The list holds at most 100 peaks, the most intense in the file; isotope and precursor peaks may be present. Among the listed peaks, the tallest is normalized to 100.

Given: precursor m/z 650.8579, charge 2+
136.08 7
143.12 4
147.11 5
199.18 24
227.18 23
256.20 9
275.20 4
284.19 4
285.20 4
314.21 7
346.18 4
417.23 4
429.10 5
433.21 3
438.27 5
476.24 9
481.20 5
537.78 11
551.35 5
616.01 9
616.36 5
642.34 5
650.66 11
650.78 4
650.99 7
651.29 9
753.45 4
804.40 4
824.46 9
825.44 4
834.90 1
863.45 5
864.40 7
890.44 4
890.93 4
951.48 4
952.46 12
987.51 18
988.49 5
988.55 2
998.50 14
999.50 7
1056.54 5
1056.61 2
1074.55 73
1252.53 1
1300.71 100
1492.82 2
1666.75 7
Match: LLSYASDIYKK (0.99)
Mods: none; Elemental formula: C61H97N13O18; Precursor error: -4.8 ppm; Explained intensity: 64%; Bond coverage: 7 of 10; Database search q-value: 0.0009; Neutral mass: 1299.701 Da
Fragment assignments: 147.11 y1, 275.20 y2, 438.27 y3, 551.35 y4, 824.46 y7, 987.51 y8, 1074.55 y9, 537.78 y9 2+, 227.18 b2, 314.21 b3, 863.45 b8, 1056.54 y9-H2O, 199.18 a2, 642.34 prec-NH3 2+, 1300.71 prec, 136.08 immonium Y

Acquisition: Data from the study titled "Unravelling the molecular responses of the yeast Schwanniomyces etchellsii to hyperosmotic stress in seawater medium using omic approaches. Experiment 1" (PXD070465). Experimental condition: organism: Schwanniomyces etchellsii; strain: CECT 11406; material: yeast cells. Digestion of the proteins employed trypsin. The instrument was TripleTOF 6600+.